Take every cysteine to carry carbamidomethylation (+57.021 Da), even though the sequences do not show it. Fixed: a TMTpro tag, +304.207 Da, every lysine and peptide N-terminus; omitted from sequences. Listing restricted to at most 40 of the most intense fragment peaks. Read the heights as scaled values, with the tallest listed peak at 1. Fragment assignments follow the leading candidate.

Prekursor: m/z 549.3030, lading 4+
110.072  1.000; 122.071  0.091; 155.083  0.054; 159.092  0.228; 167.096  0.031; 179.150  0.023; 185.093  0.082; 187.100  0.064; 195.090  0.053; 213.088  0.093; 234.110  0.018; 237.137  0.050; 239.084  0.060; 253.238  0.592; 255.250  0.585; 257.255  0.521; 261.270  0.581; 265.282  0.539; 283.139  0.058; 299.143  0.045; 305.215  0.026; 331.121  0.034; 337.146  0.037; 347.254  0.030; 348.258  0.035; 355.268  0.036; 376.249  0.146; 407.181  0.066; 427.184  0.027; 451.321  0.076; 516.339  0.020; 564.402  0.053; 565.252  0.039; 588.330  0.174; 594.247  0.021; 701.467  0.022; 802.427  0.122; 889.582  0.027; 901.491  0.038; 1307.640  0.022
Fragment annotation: 451.321 [y1 +K], 564.402 [y2 +L], 701.467 [y3 +H], 376.249 [b1 +A], 588.330 [b3 +PD], 802.427 [b5 +VD], 901.491 [b6 +V], 1307.640 [b10], 348.258 [a1], 427.184 [internal PDVD], 110.072 [imm(H)], 159.092 [imm(W)], 305.215 [tag ion]
Suggested sequence: APDVDVHGPDWHLK
Confidence: high, 95%
Elemental formula: C88[13C]14H154N22[15N]4O27 | Precursor mass error: +0.1 ppm | Intensity explained: 34% | Neutral mass: 2193.183 Da

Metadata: Sample origin: Cricetulus griseus. Experimental condition: run type: fraction series; strain: CHO-K1 GS; material: cells; extract: tryptic peptides, high pH reversed-phase fraction; fraction: fraction 3. Peptides were generated by digestion with trypsin. Measured on timsTOF Pro.